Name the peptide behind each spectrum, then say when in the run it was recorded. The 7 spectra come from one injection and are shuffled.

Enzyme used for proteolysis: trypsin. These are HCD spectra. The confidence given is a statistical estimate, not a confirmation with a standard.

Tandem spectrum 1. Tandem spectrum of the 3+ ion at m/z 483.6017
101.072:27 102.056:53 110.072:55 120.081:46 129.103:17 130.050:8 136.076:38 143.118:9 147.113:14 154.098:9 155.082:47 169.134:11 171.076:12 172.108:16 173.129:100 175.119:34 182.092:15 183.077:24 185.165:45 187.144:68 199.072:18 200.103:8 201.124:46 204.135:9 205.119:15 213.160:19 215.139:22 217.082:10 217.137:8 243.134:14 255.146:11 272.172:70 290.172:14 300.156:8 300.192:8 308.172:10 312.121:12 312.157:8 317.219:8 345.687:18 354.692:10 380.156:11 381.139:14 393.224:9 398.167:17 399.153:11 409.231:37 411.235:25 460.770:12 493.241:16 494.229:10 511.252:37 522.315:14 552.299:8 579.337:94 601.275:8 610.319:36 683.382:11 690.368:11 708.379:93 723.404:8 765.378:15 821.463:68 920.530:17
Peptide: QAESLVLEGLHPR
Chance of being right: 99%
Ions assigned:
ion	m/z
y1	175.119
y2	272.172
y3	409.231
y3²⁺	205.119
y4	522.315
y5	579.337
y5²⁺	290.172
y6	708.379
y6²⁺	354.692
y7	821.463
y7²⁺	411.235
y8	920.530
y8²⁺	460.770
b2	200.103
y2-NH3	255.146
y6-H2O	690.368
y6-H2O²⁺	345.687
b2-H2O	182.092
b2-NH3	183.077
b3-NH3	312.121
b4-H2O	398.167
b4-NH3	399.153
b5-H2O	511.252
b6-H2O	610.319
b7-H2O	723.404
a1	101.072
a2	172.108
int SL-CO	173.129
int LV-CO	185.165
int ES-H2O	199.072
int SL	201.124
int LV	213.160
int LE-CO	215.139
int ES	217.082
int LE	243.134
int LEG	300.156
int SLV	300.192
int GLH	308.172
immonium E	102.056
immonium H	110.072
RT: 40.0 min

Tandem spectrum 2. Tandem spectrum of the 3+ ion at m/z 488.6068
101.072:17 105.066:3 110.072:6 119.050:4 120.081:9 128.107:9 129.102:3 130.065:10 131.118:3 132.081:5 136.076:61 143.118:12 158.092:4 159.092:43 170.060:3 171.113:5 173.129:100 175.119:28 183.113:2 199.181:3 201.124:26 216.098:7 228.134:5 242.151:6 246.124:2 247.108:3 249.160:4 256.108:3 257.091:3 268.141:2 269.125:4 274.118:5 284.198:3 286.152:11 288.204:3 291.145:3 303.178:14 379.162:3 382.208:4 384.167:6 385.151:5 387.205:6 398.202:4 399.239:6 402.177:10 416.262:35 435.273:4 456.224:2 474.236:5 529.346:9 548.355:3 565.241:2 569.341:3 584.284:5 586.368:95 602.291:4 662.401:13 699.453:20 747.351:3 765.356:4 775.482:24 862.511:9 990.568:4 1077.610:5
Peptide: TVWSQYLGILQR
Chance of being right: 99%
Ions assigned:
ion	m/z
y1	175.119
y2	303.178
y3	416.262
y4	529.346
y5	586.368
y6	699.453
y7	862.511
y8	990.568
y9	1077.610
b2	201.124
b3	387.205
b4	474.236
b5	602.291
b6	765.356
y1-NH3	158.092
y2-NH3	286.152
y3-NH3	399.239
y5-NH3	569.341
b2-H2O	183.113
b4-H2O	456.224
b5-H2O	584.284
b6-H2O	747.351
a2	173.129
int LG-CO	143.118
int LG	171.113
int SQ	216.098
int LQ	242.151
int WS-CO	246.124
int WS-H2O	256.108
int WS	274.118
int LGI	284.198
int SQY	379.162
int WSQ-H2O	384.167
int WSQ	402.177
int WSQY	565.241
immonium Q	101.072
immonium Y	136.076
immonium W	159.092
RT: 71.4 min

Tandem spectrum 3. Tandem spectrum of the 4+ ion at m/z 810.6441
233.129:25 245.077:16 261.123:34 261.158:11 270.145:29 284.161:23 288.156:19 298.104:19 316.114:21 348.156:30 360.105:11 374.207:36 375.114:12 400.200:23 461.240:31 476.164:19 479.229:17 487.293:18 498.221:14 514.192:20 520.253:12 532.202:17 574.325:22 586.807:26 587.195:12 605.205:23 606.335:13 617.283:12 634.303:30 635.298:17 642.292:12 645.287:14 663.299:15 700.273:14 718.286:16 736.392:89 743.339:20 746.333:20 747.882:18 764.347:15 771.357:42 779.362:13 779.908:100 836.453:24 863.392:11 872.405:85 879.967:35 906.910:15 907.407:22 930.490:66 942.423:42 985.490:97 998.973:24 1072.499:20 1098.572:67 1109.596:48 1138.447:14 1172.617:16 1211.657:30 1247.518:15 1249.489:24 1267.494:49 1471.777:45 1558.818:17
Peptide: EGEFSLTGSDDEITSISPYLIITHNC(cam)NVK
Chance of being right: 99%
Ions assigned:
ion	m/z
y4	520.253
y5	634.303
y6	771.357
y7	872.405
y8	985.490
y9	1098.572
y10	1211.657
y10²⁺	606.335
y12	1471.777
y12²⁺	736.392
y13	1558.818
y13²⁺	779.908
y14²⁺	836.453
y15²⁺	879.967
y16²⁺	930.490
b3	316.114
b6	663.299
b7	764.347
b11	1138.447
b12	1267.494
b3-H2O	298.104
b5-H2O	532.202
b6-H2O	645.287
b7-H2O	746.333
b12-H2O	1249.489
int PY-CO	233.129
int DE	245.077
int PY	261.123
int SIS-H2O	270.145
int SIS	288.156
int SPY	348.156
int DDE	360.105
int PYL	374.207
int GSDD	375.114
int ISPY	461.240
int PYLI	487.293
RT: 74.5 min

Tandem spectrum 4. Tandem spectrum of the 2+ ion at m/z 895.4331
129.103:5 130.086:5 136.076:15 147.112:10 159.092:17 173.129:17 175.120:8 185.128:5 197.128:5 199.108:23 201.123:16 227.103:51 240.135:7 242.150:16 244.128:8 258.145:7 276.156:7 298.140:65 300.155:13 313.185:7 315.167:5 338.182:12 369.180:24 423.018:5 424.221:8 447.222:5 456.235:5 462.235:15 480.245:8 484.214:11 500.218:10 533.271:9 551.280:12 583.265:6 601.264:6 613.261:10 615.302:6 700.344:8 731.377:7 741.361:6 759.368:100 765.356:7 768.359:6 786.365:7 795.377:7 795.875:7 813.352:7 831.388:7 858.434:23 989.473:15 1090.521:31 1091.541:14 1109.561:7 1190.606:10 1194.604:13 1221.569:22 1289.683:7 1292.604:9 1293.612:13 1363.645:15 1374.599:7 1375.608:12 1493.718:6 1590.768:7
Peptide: SLPEAAMTMVPEAWEK
Chance of being right: 99%
Ions assigned:
ion	m/z
y1	147.112
y2	276.156
y3	462.235
y4	533.271
y6	759.368
y7	858.434
y8	989.473
y9	1090.521
y10	1221.569
y11	1292.604
y12	1363.645
y14²⁺	795.377
b2	201.123
b7	700.344
y1-H2O	129.103
y1-NH3	130.086
y2-H2O	258.145
y6-H2O	741.361
y14-H2O²⁺	786.365
b5-H2O	480.245
b6-H2O	551.280
a2	173.129
int VP	197.128
int PE-CO	199.108
int PE	227.103
int PEA	298.140
int PEAA	369.180
int PEAAM	500.218
int PEAAMT	601.264
int PEAWE	613.261
immonium W	159.092
y14²⁺ M+1	795.875
y11 M+1	1293.612
RT: 65.1 min

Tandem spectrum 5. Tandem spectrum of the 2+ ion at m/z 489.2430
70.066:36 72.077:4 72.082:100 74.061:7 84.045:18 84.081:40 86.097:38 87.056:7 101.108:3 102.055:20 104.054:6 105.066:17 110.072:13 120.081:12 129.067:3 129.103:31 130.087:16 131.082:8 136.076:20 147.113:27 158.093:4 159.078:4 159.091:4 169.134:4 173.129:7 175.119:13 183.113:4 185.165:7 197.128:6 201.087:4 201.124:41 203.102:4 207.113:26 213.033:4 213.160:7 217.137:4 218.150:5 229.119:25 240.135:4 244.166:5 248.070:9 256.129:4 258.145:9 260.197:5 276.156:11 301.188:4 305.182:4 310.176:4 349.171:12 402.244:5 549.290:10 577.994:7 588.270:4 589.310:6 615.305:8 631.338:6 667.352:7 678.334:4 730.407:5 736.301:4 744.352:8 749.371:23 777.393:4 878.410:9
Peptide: VEAESLSDK
Chance of being right: 99%
Ions assigned:
ion	m/z
y1	147.113
y3	349.171
y5	549.290
y6	678.334
y7	749.371
y8	878.410
b2	229.119
y1-H2O	129.103
y1-NH3	130.087
a2	201.124
immonium V	72.082
immonium E-H2O	84.045
immonium K-NH3	84.081
immonium L/I	86.097
immonium K	101.108
immonium E	102.055
RT: 12.7 min

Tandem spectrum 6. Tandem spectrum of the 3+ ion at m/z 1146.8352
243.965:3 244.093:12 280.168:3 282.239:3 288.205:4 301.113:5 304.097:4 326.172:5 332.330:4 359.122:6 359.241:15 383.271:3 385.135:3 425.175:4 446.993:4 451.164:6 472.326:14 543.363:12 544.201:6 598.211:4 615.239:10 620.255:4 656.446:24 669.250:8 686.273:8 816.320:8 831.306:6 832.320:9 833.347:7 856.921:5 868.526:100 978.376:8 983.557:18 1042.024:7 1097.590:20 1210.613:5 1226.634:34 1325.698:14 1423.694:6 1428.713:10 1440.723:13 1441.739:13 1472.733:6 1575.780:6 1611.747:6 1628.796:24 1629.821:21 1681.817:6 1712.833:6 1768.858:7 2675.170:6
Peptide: NEDGQAAFGGGGNGMDNAFGMDVENDPDLALALR
Chance of being right: 99%
Ions assigned:
ion	m/z
y2	288.205
y3	359.241
y4	472.326
y5	543.363
y6	656.446
y8	868.526
y9	983.557
y10	1097.590
y11	1226.634
y12	1325.698
y13	1440.723
y15	1628.796
b2	244.093
b3	359.122
b5	544.201
b6	615.239
b7	686.273
b8	833.347
y13-NH3	1423.694
y15-NH3	1611.747
b6-NH3	598.211
b7-NH3	669.250
b8-NH3	816.320
int DGQ	301.113
int GMD	304.097
int PDL	326.172
int FGMD	451.164
y13 M+1	1441.739
RT: 75.8 min

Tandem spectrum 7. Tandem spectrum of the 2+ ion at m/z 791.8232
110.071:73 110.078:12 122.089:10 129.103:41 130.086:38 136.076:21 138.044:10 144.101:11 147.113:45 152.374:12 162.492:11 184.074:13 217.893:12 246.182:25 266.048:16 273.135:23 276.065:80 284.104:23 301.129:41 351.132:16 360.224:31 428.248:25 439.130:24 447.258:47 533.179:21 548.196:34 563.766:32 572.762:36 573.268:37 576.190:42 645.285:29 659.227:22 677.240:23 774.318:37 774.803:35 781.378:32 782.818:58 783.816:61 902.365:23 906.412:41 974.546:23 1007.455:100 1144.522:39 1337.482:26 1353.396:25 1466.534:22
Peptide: C(cam)DYHTNC(cam)NASGGVK
Chance of being right: 99%
Ions assigned:
ion	m/z
y1	147.113
y2	246.182
y4	360.224
y5	447.258
y9	906.412
y10	1007.455
y11	1144.522
y11²⁺	572.762
b2	276.065
b3	439.130
b4	576.190
b5	677.240
b8²⁺	533.179
b12	1337.482
y1-H2O	129.103
y1-NH3	130.086
y11-H2O²⁺	563.766
y12-H2O²⁺	645.285
b5-H2O	659.227
a4	548.196
precursor-H2O²⁺	782.818
int YH-CO	273.135
int YH	301.129
immonium H	110.071
immonium Y	136.076
y11²⁺ M+1	573.268
RT: 10.2 min